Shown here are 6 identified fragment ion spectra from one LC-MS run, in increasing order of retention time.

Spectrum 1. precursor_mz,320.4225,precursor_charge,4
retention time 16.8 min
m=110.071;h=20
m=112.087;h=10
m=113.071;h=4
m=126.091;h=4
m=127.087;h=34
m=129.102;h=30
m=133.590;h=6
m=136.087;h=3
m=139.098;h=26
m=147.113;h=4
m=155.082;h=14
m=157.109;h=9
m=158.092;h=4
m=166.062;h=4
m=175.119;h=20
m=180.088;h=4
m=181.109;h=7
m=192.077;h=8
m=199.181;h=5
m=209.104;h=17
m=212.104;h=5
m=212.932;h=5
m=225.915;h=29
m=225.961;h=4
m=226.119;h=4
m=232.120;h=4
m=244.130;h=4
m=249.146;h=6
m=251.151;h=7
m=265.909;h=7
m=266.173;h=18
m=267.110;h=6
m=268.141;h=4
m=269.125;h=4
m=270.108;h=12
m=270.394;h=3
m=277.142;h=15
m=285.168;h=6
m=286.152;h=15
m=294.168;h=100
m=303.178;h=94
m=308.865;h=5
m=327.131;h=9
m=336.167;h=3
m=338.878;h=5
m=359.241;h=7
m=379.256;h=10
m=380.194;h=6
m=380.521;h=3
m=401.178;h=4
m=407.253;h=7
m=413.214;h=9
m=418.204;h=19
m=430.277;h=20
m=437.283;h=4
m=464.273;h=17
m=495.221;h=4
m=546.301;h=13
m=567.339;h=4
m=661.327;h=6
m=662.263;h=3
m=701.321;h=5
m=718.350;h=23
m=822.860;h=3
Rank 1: RHIGPGDKDQR
Match confidence: near certain, 99%
Also possible: n/a
Intensity explained: 65%
Fragment annotation: 175.119 is y1, 303.178 is y2, 418.204 is y3, 546.301 is y4, 661.327 is y5, 718.350 is y6, 294.168 is b2, 407.253 is b3, 464.273 is b4, 157.109 is y1-H2O, 158.092 is y1-NH3, 285.168 is y2-H2O, 286.152 is y2-NH3, 401.178 is y3-NH3, 701.321 is y6-NH3, 277.142 is b2-NH3, 266.173 is a2, 379.256 is a3, 127.087 is GP-CO internal, 155.082 is GP internal, 212.104 is GPG internal, 244.130 is DK internal, 251.151 is HI internal, 270.108 is PGD internal, 327.131 is GPGD internal, 110.071 is Imm-H, 112.087 is Imm-R-NH3

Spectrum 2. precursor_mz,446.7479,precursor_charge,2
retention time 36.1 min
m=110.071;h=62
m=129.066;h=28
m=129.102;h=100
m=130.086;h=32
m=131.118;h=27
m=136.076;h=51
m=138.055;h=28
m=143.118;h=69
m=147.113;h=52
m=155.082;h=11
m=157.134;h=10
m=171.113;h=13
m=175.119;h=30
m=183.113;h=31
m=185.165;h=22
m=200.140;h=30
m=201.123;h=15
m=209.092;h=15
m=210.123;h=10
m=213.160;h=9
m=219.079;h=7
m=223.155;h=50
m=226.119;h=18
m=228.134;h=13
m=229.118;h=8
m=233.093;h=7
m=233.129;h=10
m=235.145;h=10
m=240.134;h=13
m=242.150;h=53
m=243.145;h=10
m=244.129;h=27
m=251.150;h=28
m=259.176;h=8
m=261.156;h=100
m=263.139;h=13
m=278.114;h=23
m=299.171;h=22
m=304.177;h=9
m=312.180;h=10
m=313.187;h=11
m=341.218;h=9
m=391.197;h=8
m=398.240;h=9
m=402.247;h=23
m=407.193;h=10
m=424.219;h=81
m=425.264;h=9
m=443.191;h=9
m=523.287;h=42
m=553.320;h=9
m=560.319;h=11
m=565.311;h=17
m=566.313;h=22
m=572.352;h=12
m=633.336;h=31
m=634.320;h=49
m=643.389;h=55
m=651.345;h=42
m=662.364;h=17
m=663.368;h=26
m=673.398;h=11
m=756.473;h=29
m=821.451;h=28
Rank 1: AGLQVYNK
Match confidence: very likely, 90%
Also possible: n/a
Intensity explained: 46%
Fragment annotation: 147.113 is y1, 261.156 is y2, 424.219 is y3, 523.287 is y4, 651.345 is y5, 821.451 is y7, 129.066 is b2, 242.150 is b3, 129.102 is y1-H2O, 130.086 is y1-NH3, 243.145 is y2-H2O, 244.129 is y2-NH3, 407.193 is y3-NH3, 634.320 is y5-NH3, 299.171 is GLQ internal, 341.218 is LQV internal, 391.197 is QVY internal, 398.240 is GLQV internal, 136.076 is Imm-Y

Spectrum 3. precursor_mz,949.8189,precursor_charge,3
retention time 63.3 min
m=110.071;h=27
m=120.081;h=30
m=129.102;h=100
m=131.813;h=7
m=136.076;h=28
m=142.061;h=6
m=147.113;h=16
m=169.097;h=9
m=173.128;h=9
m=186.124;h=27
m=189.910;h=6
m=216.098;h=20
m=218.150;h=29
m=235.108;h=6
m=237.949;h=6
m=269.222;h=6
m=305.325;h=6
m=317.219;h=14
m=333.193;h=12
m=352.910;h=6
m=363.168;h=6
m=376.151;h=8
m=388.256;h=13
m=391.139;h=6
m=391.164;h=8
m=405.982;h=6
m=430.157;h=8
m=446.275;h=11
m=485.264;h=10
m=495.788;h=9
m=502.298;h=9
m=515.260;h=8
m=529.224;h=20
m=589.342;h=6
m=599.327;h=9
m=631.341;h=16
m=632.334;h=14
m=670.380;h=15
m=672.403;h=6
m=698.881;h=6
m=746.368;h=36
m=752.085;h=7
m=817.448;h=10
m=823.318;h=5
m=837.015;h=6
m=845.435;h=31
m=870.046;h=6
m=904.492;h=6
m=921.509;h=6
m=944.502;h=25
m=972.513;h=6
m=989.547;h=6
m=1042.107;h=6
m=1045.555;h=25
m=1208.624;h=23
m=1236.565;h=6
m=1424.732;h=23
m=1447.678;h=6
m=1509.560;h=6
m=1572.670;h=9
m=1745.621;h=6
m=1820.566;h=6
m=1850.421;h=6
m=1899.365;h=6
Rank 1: GKPIHHFLGTSTFSQYTVVDENAVAK picked at isotope +1
Match confidence: very likely, 90%
Also possible: n/a
Intensity explained: 65%
Fragment annotation: 147.113 is y1, 218.150 is y2, 317.219 is y3, 388.256 is y4, 502.298 is y5, 631.341 is y6, 746.368 is y7, 845.435 is y8, 944.502 is y9, 1045.555 is y10, 1208.624 is y11, 186.124 is b2, 670.380 is b6, 817.448 is b7, 129.102 is y1-H2O, 169.097 is b2-NH3, 216.098 is SQ internal, 235.108 is FS internal, 363.168 is FSQ internal, 430.157 is DENA internal, 485.264 is PIHH internal, 632.334 is PIHHF internal, 110.071 is Imm-H, 120.081 is Imm-F, 136.076 is Imm-Y

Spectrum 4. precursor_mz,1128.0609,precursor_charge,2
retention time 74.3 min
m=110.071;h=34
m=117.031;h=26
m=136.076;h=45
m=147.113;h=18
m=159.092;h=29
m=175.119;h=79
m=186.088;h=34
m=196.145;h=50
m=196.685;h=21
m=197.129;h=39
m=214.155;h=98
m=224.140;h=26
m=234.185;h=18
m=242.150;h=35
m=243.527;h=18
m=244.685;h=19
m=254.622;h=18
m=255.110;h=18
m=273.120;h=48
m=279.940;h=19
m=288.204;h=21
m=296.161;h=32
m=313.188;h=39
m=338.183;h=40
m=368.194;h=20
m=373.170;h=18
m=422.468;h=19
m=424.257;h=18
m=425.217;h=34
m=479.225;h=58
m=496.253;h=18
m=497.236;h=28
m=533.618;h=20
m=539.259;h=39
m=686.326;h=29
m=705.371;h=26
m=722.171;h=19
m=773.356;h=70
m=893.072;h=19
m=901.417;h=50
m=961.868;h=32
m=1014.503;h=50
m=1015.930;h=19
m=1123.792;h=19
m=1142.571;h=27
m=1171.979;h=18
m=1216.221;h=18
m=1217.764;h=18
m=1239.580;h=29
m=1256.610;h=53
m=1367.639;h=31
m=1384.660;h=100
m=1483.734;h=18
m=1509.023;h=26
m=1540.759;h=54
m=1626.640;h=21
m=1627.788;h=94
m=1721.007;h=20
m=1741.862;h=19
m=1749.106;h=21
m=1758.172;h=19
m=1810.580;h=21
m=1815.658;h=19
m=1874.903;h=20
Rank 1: QLANSLSGVQNQLQSFNSYR picked at isotope +1
Match confidence: very likely, 90%
Also possible: n/a
Intensity explained: 59%
Fragment annotation: 175.119 is y1, 338.183 is y2, 425.217 is y3, 539.259 is y4, 686.326 is y5, 773.356 is y6, 901.417 is y7, 1014.503 is y8, 1142.571 is y9, 1256.610 is y10, 1384.660 is y11, 1483.734 is y12, 1540.759 is y13, 1627.788 is y14, 242.150 is b2, 313.188 is b3, 1239.580 is y10-NH3, 1367.639 is y11-NH3, 224.140 is b2-H2O, 296.161 is b3-NH3, 496.253 is b5-H2O, 497.236 is b5-NH3, 214.155 is a2, 186.088 is AN internal, 255.110 is ANS-H2O internal, 273.120 is ANS internal, 136.076 is Imm-Y

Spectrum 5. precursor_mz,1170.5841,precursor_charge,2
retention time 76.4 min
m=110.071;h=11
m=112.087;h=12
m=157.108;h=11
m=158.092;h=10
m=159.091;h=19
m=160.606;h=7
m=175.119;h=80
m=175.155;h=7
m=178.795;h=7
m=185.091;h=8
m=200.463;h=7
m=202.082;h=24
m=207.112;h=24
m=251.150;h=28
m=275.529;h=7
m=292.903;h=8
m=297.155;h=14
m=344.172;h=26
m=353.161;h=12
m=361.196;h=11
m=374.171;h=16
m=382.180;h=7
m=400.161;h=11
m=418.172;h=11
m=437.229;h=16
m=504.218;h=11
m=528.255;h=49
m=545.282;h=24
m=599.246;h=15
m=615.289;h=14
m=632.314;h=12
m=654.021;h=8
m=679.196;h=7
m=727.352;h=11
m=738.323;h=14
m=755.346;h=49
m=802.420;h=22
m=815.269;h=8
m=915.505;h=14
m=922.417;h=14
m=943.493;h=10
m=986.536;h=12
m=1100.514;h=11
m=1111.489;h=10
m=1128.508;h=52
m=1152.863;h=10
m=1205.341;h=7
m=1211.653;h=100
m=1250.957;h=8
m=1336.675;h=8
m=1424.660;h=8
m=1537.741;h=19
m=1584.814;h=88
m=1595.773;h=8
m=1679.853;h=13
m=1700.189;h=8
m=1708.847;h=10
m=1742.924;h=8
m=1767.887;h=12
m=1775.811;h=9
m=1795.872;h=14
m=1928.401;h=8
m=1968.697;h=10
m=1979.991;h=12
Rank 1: SFSNYRPFEPQALGLSPSWR picked at isotope +1
Match confidence: very likely, 90%
Also possible: n/a
Intensity explained: 71%
Fragment annotation: 175.119 is y1, 361.196 is y2, 545.282 is y4, 632.314 is y5, 802.420 is y7, 915.505 is y8, 986.536 is y9, 1211.653 is y11, 1584.814 is y14, 599.246 is b5, 755.346 is b6, 1128.508 is b9, 1424.660 is b12, 1537.741 is b13, 157.108 is y1-H2O, 158.092 is y1-NH3, 344.172 is y2-NH3, 528.255 is y4-NH3, 615.289 is y5-NH3, 943.493 is y16-H2O 2+, 418.172 is b4-H2O, 738.323 is b6-NH3, 1111.489 is b9-NH3, 207.112 is a2, 727.352 is a6, 1100.514 is a9, 185.091 is SP internal, 202.082 is SN internal, 297.155 is PQA internal, 374.171 is PFE internal, 112.087 is Imm-R-NH3, 159.091 is Imm-W

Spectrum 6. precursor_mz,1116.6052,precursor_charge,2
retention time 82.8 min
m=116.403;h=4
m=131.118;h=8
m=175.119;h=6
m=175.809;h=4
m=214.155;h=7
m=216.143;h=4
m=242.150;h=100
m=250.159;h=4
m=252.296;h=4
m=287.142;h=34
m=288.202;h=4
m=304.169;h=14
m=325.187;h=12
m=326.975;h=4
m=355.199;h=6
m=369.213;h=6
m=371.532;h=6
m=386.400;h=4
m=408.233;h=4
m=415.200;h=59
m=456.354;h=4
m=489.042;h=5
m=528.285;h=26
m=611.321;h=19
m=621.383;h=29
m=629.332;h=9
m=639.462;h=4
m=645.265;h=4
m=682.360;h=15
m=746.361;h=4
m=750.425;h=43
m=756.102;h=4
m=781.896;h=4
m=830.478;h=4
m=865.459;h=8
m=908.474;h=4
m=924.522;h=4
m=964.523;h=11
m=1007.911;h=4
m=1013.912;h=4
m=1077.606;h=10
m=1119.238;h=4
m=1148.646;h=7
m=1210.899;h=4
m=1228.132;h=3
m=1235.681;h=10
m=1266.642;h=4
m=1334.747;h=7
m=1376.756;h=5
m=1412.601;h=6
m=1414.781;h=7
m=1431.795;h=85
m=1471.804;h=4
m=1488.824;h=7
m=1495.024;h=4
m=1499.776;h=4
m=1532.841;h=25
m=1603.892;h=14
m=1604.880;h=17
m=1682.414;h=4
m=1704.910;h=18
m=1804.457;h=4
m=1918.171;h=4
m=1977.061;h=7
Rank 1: [Acetyl]-MIQLTATPVSALVDEPVHIR
Match confidence: near certain, 99%
Also possible: n/a
Intensity explained: 72%
Fragment annotation: 175.119 is y1, 288.202 is y2, 621.383 is y5, 750.425 is y6, 865.459 is y7, 964.523 is y8, 1077.606 is y9, 1148.646 is y10, 1235.681 is y11, 1334.747 is y12, 1431.795 is y13, 1532.841 is y14, 1603.892 is y15, 287.142 is b2, 415.200 is b3, 528.285 is b4, 629.332 is b5, 408.233 is y3-NH3, 1414.781 is y13-NH3, 611.321 is b5-H2O, 682.360 is b6-H2O, 214.155 is IQ-CO internal, 242.150 is IQ internal, 355.199 is PVSA internal, 369.213 is ATPV internal

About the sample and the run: The sample material stems from Homo sapiens. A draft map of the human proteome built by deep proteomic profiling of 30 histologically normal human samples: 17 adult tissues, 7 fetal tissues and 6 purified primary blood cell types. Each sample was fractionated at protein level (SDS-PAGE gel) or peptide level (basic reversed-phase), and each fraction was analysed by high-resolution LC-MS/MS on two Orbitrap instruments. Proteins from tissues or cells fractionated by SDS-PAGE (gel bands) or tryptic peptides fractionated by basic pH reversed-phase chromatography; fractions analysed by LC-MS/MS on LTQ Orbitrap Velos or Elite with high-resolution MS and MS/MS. The proteins had been digested by trypsin. Ions fragmented via HCD.